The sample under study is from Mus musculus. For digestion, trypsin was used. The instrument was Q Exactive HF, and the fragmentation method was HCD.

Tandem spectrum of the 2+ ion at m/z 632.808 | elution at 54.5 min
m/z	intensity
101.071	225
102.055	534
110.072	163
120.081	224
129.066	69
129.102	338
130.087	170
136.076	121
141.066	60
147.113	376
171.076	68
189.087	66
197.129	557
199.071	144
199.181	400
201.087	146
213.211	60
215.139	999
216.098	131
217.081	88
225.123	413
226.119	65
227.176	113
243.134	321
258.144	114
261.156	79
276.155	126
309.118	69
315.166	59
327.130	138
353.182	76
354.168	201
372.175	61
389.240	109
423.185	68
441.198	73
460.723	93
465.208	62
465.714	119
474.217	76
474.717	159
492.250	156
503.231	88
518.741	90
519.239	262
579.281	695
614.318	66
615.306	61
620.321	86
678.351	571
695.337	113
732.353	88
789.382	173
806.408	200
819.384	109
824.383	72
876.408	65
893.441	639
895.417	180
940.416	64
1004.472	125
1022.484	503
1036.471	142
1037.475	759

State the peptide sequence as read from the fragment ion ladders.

The precursor is at m/z 632.808, its charge is 2+, and its neutral mass is 1263.601 Da.

Beginning at water plus a proton (19.018), read the y ions from the C-terminus:
y1 147.113: +128.095 = K
y2 276.155: +129.042 = E
y3 389.240: +113.085 = L/I
y4 492.250: +103.010 = C
y5 579.281: +87.031 = S
y6 678.351: +99.070 = V
y7 806.408: +128.057 = Q
y8 893.441: +87.033 = S
y9 1022.484: +129.043 = E
The last y ion falls 242.12 short of MH+, which corresponds to possibly E + L/I, or K + N

b ladder from the N-terminus, baseline proton = 1.007:
b2 243.134: +242.127 = possibly E + L/I, or K + N
b3 372.175: +129.041 = E

Sequence with mass gaps: [gap 242.127]ESQVSCLEK. Mass does not tell L from I, so L stands for either.

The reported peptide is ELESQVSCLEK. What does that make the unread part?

242.127 = EL (calculated 242.127)
Peptide mass: 1263.602 Da (calculated).

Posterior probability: 99%
Labelled peaks:
| m/z | ion |
|---|---|
| 101.071 | immonium Q |
| 102.055 | a1 |
| 129.102 | y1-H2O |
| 130.087 | y1-NH3 |
| 147.113 | y1 |
| 189.087 | internal ES-CO |
| 199.071 | internal ES-H2O |
| 215.139 | a2 |
| 216.098 | internal SQ |
| 217.081 | internal ES |
| 225.123 | b2-H2O |
| 243.134 | b2 |
| 258.144 | y2-H2O |
| 276.155 | y2 |
| 315.166 | internal SQV |
| 354.168 | b3-H2O |
| 372.175 | b3 |
| 389.240 | y3 |
| 441.198 | b4-H2O |
| 492.250 | y4 |
| 503.231 | y9-NH3²⁺ |
| 579.281 | y5 |
| 678.351 | y6 |
| 789.382 | y7-NH3 |
| 806.408 | y7 |
| 876.408 | y8-NH3 |
| 893.441 | y8 |
| 1004.472 | y9-H2O |
| 1022.484 | y9 |